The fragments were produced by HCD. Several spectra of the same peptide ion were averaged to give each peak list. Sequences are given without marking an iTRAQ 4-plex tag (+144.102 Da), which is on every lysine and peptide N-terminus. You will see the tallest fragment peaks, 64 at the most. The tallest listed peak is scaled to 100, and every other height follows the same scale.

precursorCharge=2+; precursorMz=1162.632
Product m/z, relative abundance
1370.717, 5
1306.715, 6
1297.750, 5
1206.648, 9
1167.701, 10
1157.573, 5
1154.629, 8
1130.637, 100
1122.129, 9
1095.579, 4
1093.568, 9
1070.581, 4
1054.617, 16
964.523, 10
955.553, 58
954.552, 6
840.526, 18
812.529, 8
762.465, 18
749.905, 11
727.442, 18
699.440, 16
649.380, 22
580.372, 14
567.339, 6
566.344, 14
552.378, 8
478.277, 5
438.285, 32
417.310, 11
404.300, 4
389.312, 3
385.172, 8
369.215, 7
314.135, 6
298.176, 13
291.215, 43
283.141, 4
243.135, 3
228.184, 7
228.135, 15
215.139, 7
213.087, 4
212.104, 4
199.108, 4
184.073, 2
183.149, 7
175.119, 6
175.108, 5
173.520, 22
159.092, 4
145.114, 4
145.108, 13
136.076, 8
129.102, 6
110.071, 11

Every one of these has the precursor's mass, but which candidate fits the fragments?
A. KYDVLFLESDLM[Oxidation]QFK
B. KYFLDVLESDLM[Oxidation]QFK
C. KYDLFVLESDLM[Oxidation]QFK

B. Looking at matched b and y ions, we get 9 for A, 12 for B and 10 for C.

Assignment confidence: 99%
Assignments: [(1130.637, "parent-CH4SO++"), (955.553, "b(5)"), (291.215, "y(1)"), (438.285, "y(2)"), (649.380, "y(4)-CH4SO"), (840.526, "b(4)"), (762.465, "y(5)-CH4SO"), (727.442, "b(3)"), (1054.617, "b(6)"), (699.440, "a(3)"), (566.344, "y(3)"), (580.372, "b(2)"), (145.108, "intact tag"), (749.905, "b(10)++"), (417.310, "b(1)"), (1167.701, "b(7)"), (964.523, "y(7)-CH4SO"), (1206.648, "y(9)-CH4SO"), (1093.568, "y(8)-CH4SO"), (136.076, "immonium Y"), (812.529, "a(4)"), (552.378, "a(2)"), (215.139, "internal-LE-CO"), (567.339, "y(3) iso1"), (1157.573, "y(8)"), (243.135, "internal-LE"), (389.312, "a(1)")]